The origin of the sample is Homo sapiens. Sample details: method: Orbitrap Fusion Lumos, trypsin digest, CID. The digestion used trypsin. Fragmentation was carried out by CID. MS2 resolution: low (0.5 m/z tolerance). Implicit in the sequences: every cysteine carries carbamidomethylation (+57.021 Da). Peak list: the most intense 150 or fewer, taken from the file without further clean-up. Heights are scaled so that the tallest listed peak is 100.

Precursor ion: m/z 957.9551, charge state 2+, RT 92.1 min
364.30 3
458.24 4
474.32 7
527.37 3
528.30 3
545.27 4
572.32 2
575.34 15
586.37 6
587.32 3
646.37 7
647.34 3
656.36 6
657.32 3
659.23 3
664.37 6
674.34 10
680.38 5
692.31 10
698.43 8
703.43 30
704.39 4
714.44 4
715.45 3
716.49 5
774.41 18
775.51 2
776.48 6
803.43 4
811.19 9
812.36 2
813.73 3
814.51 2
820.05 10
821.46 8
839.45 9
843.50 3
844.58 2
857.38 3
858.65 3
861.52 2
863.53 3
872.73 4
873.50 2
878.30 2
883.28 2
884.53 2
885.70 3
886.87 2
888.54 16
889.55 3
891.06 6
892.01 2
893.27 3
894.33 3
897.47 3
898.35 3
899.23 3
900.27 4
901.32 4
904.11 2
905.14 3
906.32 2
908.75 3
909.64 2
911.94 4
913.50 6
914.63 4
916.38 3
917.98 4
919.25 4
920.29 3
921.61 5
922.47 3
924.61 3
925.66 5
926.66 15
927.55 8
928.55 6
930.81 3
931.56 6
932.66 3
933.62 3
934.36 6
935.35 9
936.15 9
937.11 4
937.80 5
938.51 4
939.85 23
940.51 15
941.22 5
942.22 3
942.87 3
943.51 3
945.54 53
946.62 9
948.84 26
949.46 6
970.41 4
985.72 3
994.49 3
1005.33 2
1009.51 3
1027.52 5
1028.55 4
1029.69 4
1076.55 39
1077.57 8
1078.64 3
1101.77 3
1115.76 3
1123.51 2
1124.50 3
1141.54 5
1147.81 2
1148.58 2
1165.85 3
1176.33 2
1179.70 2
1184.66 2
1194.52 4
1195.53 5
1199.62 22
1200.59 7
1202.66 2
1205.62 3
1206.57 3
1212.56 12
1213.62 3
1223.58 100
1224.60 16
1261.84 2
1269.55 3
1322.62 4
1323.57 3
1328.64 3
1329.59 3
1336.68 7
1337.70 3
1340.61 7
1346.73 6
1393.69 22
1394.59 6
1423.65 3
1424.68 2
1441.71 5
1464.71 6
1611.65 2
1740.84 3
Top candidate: FESSAGIFMGNAGATGLER
Reliability: high, 99%
Other contenders: none close
Modified residues: none; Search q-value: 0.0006; Measured neutral mass: 1913.896 Da; Cleavage: one end was not made by the enzyme; Order not shown by the fragments: F1-E2, G16-E18
Fragment ions: 1223.58 = y12+ | 945.54 = y10+ | 1076.55 = y11+ | 703.43 = y7+ | 948.84 = p-H2O++ | 1393.69 = y14+ | 774.41 = y8+ | 1224.60 = y12+ isotope | 888.54 = y9+ | 575.34 = y5+ | 1212.56 = b12+ | 692.31 = b7+ | 820.05 = y17++ | 674.34 = b7-H2O+ | 946.62 = y10+ isotope | 839.45 = b8+ | 821.46 = b8-H2O+ | 1077.57 = y11+ isotope | 646.37 = y6+ | 474.32 = y4+ | 1336.68 = y13+ | 1340.61 = b14+ | 664.37 = a7+ | 1464.71 = y15+ | 1394.59 = y14+ isotope | 1441.71 = b15+ | 1141.54 = b11+ | 1027.52 = b10+ | 1195.53 = b12-NH3+ | 1194.52 = b12-H2O+ | 970.41 = b9+ | 704.39 = y7+ isotope | 1322.62 = b14-H2O+ | 1124.50 = b11-NH3+ | 1740.84 = b18+ | 1269.55 = b13+ | 1205.62 = y12-H2O+ | 889.55 = y9+ isotope | 1337.70 = y13+ isotope | 1213.62 = b12+ isotope | 647.34 = y6+ isotope | 1009.51 = b10-H2O+ | 1423.65 = b15-H2O+ | 1123.51 = b11-H2O+ | 775.51 = y8+ isotope